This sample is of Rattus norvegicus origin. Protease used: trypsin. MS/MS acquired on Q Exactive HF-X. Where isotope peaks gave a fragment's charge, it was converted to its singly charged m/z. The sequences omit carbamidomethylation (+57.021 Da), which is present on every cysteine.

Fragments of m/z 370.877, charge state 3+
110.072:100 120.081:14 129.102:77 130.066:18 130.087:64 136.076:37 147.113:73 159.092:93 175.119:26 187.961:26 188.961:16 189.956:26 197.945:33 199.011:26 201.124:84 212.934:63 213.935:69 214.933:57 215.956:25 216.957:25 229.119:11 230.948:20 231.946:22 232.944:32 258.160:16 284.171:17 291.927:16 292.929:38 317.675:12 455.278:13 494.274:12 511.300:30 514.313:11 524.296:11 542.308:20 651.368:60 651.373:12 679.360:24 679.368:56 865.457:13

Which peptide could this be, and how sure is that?
LRGQSHWVK
Chance of being right: 99%
Not ruled out: n/a

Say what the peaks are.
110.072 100 imm(H)
120.081 14 unassigned
129.102 77 y1-H2O+
130.066 18 unassigned
130.087 64 y1-NH3+
136.076 37 unassigned
147.113 73 y1+
159.092 93 imm(W)
175.119 26 unassigned
187.961 26 unassigned
188.961 16 unassigned
189.956 26 unassigned
197.945 33 unassigned
199.011 26 unassigned
201.124 84 unassigned
212.934 63 unassigned
213.935 69 unassigned
214.933 57 unassigned
215.956 25 unassigned
216.957 25 unassigned
229.119 11 unassigned
230.948 20 unassigned
231.946 22 unassigned
232.944 32 unassigned
258.160 16 unassigned
284.171 17 unassigned
291.927 16 unassigned
292.929 38 unassigned
317.675 12 unassigned
455.278 13 b4+
494.274 12 unassigned
511.300 30 unassigned
514.313 11 a5+
524.296 11 b5-H2O+
542.308 20 b5+
651.368 60 unassigned
651.373 12 a6+
679.360 24 b6+
679.368 56 unassigned
865.457 13 b7+

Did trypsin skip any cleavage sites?
Cleavage did not occur after R2; the total is 1.

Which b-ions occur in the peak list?
b4, b5, b6 and b7.

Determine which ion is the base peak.
m/z 110.072, ion imm(H), the immonium ion of histidine.